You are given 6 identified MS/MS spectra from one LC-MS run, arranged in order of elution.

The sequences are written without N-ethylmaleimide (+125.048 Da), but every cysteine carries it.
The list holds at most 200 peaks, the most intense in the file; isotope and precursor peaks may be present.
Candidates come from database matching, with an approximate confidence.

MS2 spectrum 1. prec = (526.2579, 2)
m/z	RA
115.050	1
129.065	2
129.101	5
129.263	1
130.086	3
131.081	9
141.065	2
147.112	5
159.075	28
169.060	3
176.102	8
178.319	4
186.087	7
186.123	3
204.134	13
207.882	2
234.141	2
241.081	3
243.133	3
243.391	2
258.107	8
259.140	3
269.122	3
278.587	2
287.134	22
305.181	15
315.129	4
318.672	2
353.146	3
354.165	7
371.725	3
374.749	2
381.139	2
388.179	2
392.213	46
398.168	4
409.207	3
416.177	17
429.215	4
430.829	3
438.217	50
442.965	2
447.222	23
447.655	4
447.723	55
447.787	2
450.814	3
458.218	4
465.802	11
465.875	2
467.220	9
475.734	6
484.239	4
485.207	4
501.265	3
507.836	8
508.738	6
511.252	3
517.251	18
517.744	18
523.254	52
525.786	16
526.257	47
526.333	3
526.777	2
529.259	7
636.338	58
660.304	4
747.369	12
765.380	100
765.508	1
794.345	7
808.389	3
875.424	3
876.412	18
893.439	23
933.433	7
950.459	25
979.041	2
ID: TGQELMSTGK
Match confidence: high
Other possibilities: none
Matched intensity: 78%; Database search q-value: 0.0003; Protein's organism: Rhodotorula toruloides
Assignments: 147.112 y1+; 204.134 y2+; 305.181 y3+; 392.213 y4+; 523.254 y5+; 636.338 y6+; 318.672 y6++; 765.380 y7+; 893.439 y8+; 447.222 y8++; 950.459 y9+; 475.734 y9++; 159.075 b2+; 287.134 b3+; 416.177 b4+; 529.259 b5+; 660.304 b6+; 129.101 y1-H2O+; 130.086 y1-NH3+; 186.123 y2-H2O+; 747.369 y7-H2O+; 875.424 y8-H2O+; 876.412 y8-NH3+; 438.217 y8-H2O++; 933.433 y9-NH3+; 467.220 y9-NH3++; 141.065 b2-H2O+; 269.122 b3-H2O+; 398.168 b4-H2O+; 511.252 b5-H2O+; 131.081 a2+; 259.140 a3+; 388.179 a4+; 501.265 a5+; 517.251 p-H2O++; 517.744 p-NH3++; 526.257 p++; 186.087 internal GQ; 243.133 internal EL; 258.107 internal QE; 315.129 internal GQE

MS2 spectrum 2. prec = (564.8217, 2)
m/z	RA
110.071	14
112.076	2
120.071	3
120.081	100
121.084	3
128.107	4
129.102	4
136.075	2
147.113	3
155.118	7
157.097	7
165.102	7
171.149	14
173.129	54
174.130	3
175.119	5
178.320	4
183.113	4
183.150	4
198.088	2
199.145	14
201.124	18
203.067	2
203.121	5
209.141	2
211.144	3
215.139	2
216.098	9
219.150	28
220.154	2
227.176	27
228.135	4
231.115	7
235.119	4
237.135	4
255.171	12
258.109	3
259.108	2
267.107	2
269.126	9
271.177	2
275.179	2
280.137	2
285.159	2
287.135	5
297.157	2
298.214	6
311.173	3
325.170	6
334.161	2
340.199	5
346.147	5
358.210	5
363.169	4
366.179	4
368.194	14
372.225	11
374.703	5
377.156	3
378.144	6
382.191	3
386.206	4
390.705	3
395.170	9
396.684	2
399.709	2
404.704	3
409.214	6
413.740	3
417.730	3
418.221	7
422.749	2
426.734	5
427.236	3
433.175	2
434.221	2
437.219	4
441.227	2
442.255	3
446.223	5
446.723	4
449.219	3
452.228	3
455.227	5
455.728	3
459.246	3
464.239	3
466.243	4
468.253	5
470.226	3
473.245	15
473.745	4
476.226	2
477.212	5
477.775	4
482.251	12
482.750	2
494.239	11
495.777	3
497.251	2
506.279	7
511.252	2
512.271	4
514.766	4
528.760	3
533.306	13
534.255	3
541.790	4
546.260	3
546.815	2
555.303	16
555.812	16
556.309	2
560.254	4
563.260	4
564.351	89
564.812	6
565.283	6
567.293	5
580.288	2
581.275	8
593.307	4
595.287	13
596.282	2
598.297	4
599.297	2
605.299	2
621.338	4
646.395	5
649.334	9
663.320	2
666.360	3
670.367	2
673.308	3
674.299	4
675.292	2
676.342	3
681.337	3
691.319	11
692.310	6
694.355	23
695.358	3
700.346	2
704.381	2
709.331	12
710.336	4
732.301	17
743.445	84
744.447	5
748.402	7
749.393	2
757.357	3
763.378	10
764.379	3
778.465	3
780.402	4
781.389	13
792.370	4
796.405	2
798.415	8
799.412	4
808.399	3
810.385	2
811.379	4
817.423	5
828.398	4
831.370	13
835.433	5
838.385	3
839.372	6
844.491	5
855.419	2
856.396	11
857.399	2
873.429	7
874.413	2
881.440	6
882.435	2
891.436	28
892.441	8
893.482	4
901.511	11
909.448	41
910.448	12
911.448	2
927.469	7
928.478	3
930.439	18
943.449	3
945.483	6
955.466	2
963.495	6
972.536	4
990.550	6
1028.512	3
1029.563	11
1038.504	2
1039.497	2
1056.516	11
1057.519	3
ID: VGAGTPIGTISR
Match confidence: high
Other possibilities: none
Matched intensity: 16%; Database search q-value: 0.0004; Protein's organism: Rhodotorula toruloides
Assignments: 175.119 y1+; 533.306 y5+; 646.395 y6+; 743.445 y7+; 372.225 y7++; 844.491 y8+; 422.749 y8++; 901.511 y9+; 1029.563 y11+; 157.097 b2+; 228.135 b3+; 285.159 b4+; 386.206 b5+; 358.210 y3-NH3+; 413.740 y8-H2O++; 442.255 y9-H2O++; 477.775 y10-H2O++; 506.279 y11-H2O++; 368.194 b5-H2O+; 129.102 a2+; 555.812 p-H2O++; 287.135 internal GAGT; 556.309 p-H2O++ 13C; 744.447 y7+ 13C
Apparently also in the isolation window: VVVVGDGACGK, charge 2, m/z 564.79; its peaks: 147.113 y1+; 199.145 b2+; 298.214 b3+; 560.254 y5+; 732.301 y7+; 831.370 y8+; 930.439 y9+

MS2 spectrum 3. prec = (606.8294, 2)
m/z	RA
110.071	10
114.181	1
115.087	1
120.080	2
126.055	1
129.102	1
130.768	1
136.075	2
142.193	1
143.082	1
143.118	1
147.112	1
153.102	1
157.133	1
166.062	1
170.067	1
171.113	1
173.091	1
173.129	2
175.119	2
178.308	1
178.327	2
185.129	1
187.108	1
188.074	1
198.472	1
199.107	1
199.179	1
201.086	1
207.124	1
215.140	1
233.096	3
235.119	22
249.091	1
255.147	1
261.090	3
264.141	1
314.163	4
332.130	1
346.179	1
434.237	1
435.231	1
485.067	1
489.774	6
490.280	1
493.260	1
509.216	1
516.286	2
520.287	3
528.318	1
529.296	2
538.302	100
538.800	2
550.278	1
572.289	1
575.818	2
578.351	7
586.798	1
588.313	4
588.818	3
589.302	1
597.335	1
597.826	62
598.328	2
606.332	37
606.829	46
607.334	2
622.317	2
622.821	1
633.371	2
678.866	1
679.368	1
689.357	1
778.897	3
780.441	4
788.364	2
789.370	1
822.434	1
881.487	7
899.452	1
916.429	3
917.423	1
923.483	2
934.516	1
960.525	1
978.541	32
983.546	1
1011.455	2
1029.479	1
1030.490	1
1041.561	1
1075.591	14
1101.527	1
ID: HPPTFIFTPR
Match confidence: high
Other possibilities: none
Matched intensity: 81%; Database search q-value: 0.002
Assignments: 175.119 y1+; 520.287 y4+; 633.371 y5+; 780.441 y6+; 881.487 y7+; 978.541 y8+; 489.774 y8++; 1075.591 y9+; 538.302 y9++; 235.119 b2+; 255.147 y2-NH3+; 960.525 y8-H2O+; 529.296 y9-H2O++; 314.163 b3-H2O+; 822.434 b7-H2O+; 923.483 b8-H2O+; 207.124 a2+; 597.826 p-H2O++; 606.829 p++; 171.113 internal PT-CO; 199.107 internal PT; 606.332 internal PTFIF; 110.071 imm H; 120.080 imm F; 490.280 y8++ 13C; 538.800 y9++ 13C; 598.328 p-H2O++ 13C; 607.334 p++ 13C

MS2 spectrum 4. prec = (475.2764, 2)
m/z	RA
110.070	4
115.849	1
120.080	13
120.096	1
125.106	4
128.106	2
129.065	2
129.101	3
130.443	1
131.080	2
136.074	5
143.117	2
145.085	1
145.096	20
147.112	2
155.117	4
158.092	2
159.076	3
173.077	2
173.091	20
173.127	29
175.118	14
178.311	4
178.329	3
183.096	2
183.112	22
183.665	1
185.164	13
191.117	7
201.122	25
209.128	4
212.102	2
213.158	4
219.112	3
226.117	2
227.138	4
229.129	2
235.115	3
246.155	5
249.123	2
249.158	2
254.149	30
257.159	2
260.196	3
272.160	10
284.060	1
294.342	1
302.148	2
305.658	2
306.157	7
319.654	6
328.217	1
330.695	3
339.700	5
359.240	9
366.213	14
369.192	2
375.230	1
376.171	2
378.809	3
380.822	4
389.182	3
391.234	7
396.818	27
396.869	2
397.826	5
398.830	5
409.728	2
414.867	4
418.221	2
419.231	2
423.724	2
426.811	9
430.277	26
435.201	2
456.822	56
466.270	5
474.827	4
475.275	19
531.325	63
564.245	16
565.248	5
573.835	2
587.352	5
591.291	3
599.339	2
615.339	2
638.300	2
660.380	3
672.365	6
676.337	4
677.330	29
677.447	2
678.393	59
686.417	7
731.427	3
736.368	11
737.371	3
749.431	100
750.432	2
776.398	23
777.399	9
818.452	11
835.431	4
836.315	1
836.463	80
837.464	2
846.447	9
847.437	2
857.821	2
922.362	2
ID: LSAFTALAR
Match confidence: high
Other possibilities: none
Matched intensity: 62%; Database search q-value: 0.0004; Protein's organism: Rhodotorula toruloides
Assignments: 175.118 y1+; 246.155 y2+; 359.240 y3+; 430.277 y4+; 531.325 y5+; 678.393 y6+; 339.700 y6++; 749.431 y7+; 836.463 y8+; 201.122 b2+; 272.160 b3+; 419.231 b4+; 158.092 y1-NH3+; 229.129 y2-NH3+; 257.159 y5-H2O++; 660.380 y6-H2O+; 330.695 y6-H2O++; 366.213 y7-H2O++; 818.452 y8-H2O+; 409.728 y8-H2O++; 183.112 b2-H2O+; 254.149 b3-H2O+; 173.127 a2+; 391.234 a4+; 466.270 p-H2O++; 475.275 p++; 131.080 internal SA-CO; 145.096 internal TA-CO; 159.076 internal SA; 173.091 internal TA; 191.117 internal AF-CO; 219.112 internal AF; 249.123 internal FT; 120.080 imm F; 750.432 y7+ 13C; 837.464 y8+ 13C

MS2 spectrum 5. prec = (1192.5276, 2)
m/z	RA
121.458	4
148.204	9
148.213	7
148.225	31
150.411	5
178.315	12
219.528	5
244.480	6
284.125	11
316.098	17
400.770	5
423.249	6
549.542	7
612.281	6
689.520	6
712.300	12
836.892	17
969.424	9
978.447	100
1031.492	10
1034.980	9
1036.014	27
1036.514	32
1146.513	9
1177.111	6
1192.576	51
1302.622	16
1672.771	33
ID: SCIPGEPSADGVDGQATACISR
Match confidence: fairly high
Other possibilities: none
Matched intensity: 52%; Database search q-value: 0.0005
Assignments: 1031.492 y9+; 1146.513 y10+; 1302.622 y12+; 1672.771 y16+; 836.892 y16++; 978.447 y19++; 1034.980 y20++; 316.098 b2+; 712.300 b6+; 969.424 y19-H2O++; 284.125 internal PGE

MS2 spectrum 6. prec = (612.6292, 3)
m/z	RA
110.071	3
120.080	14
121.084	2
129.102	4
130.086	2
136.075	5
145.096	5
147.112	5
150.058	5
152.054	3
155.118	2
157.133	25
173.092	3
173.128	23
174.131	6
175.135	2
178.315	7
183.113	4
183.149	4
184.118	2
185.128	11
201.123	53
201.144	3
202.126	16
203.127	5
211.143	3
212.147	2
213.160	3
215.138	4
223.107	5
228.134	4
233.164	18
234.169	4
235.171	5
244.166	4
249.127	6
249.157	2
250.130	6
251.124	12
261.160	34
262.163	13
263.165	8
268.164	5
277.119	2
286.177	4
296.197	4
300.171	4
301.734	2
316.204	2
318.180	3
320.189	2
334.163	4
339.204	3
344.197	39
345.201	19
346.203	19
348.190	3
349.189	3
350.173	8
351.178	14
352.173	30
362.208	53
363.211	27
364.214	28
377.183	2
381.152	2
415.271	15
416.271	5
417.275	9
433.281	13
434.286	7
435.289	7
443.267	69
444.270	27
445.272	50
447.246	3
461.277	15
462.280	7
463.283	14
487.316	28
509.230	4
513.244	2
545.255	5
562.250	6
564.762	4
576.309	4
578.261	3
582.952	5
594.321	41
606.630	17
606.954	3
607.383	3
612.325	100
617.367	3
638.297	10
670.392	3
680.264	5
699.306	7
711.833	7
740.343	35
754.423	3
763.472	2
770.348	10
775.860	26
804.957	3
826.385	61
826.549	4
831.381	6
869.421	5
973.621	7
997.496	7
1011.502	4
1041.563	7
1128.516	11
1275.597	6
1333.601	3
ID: ALTAGFFMQVAHNEGDK
Match confidence: high
Other possibilities: none
Matched intensity: 22%; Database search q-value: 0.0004
Assignments: 147.112 y1+; 562.250 y5+; 699.306 y6+; 770.348 y7+; 869.421 y8+; 1128.516 y10+; 564.762 y10++; 1275.597 y11+; 638.297 y11++; 711.833 y12++; 740.343 y13++; 775.860 y14++; 826.385 y15++; 185.128 b2+; 286.177 b3+; 129.102 y1-H2O+; 130.086 y1-NH3+; 268.164 b3-H2O+; 339.204 b4-H2O+; 157.133 a2+; 606.630 p-H2O+++; 606.954 p-NH3+++; 377.183 internal TAGF; 381.152 internal HNE; 110.071 imm H; 120.080 imm F; 121.084 imm F 13C

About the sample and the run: Organisms in this study: Yarrowia lipolytica and Rhodotorula toruloides. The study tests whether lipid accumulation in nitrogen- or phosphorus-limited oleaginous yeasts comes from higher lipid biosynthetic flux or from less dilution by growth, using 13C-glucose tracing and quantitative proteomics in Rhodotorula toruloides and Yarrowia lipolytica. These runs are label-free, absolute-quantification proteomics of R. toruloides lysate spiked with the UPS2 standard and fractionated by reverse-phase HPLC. Sample conditions: strain: IFO0880; material: cells; method: label-free data-dependent acquisition, Orbitrap Fusion Lumos. The sample was digested using trypsin. Ion dissociation was performed by HCD.